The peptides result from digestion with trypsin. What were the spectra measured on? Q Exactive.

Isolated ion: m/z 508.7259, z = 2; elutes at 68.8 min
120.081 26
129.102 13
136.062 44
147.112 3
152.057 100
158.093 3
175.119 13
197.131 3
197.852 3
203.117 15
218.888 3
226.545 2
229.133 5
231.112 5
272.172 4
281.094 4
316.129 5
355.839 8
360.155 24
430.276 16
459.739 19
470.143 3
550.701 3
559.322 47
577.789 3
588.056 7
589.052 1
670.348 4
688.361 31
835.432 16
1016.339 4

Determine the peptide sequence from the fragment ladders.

Neutral mass 1015.437 Da (precursor m/z 508.7259, 2+).

y series, read from the C-terminus, starting from water plus a proton (19.018):
y1 175.119: +156.101 = R
y ion 430.276: +255.157 = a gap that fits R + V (order open)
y ion 559.322: +129.046 = E
y ion 688.361: +129.039 = E
y ion 835.432: +147.071 = F
Remaining mass between the last y ion and MH+: 181.01 = T(+79.97)

Sequence with mass gaps: T(+79.97)FEE[gap 255.157]R.

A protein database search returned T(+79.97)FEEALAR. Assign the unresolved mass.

Gap 255.157 -> ALA (255.158)
The peptide's calculated mass is 1015.438 Da.

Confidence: 0.99
Ions assigned: 120.08: imm(F) | 158.09: y1-NH3 | 175.12: y1 | 229.13: y2-NH3 | 231.11: b2-H3PO4 | 360.16: b3-H3PO4 | 430.28: y4 | 459.74: precursor-H3PO4++ | 559.32: y5 | 670.35: y6-H2O | 688.36: y6 | 835.43: y7